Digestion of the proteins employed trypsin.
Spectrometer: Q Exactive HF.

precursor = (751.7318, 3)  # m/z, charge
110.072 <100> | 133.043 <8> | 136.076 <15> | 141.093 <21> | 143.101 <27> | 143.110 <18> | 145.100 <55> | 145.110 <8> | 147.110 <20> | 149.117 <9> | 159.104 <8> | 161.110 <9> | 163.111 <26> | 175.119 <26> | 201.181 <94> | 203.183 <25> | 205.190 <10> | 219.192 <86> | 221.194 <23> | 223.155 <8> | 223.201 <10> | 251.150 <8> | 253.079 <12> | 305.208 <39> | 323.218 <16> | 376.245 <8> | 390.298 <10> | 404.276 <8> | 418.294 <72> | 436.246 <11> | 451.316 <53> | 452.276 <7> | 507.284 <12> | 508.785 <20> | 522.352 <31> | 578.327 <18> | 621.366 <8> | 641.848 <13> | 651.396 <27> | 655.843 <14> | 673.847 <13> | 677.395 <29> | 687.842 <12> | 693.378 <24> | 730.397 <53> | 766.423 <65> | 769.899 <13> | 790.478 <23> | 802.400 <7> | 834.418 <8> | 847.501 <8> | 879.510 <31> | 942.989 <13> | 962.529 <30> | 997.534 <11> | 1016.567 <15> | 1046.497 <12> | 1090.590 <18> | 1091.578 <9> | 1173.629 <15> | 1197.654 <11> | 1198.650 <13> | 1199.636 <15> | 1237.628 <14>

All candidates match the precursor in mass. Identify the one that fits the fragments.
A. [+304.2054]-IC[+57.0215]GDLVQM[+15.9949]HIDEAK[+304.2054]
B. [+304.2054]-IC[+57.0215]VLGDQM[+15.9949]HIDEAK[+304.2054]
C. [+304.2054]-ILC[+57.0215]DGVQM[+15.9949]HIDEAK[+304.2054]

B
Looking at matched b and y ions, we get 13 for A, 16 for B and 12 for C.

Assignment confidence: almost certain
Peaks accounted for: H immonium = 110.07 | b1 = 418.29 | y4 = 766.42 | y1 = 451.32 | p-CH4SO+++ = 730.40 | y2 = 522.35 | y5 = 879.51 | b6 = 962.53 | b3 = 677.40 | y3 = 651.40 | b4 = 790.48 | y6++ = 508.79 | b7 = 1090.59 | b2 = 578.33 | y6 = 1016.57 | b8-CH4SO = 1173.63 | b8 = 1237.63 | b9++ = 687.84 | a1 = 390.30 | C(cam) immonium = 133.04 | b5 = 847.50